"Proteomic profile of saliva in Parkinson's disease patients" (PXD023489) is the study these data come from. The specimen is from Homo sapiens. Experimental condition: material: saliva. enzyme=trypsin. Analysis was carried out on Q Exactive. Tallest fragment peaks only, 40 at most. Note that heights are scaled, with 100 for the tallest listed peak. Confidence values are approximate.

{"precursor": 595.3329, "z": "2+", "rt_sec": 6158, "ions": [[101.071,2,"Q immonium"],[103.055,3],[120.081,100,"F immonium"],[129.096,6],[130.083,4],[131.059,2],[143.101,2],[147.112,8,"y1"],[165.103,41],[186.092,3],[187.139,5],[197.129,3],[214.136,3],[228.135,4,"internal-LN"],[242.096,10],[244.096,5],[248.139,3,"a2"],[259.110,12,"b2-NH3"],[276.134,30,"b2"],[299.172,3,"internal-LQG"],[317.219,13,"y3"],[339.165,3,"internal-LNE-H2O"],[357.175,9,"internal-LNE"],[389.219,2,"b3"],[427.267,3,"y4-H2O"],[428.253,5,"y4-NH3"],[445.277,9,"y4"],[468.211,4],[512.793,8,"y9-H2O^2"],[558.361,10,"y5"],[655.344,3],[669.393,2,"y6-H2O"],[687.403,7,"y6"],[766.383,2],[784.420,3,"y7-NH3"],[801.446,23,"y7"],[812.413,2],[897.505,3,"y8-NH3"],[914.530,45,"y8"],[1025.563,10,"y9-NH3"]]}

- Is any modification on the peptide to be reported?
  The answer is no.

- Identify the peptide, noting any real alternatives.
  FQLNELQGLK
Confidence: confident, 99%

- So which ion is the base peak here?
  The ion at m/z 120.081 is F immonium, corresponding to the immonium ion of phenylalanine.

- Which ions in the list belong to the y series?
  y1, y3, y4, y5, y6, y7 and y8.

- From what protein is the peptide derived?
  Lactotransferrin (LTF, P02788), residues 123 to 132.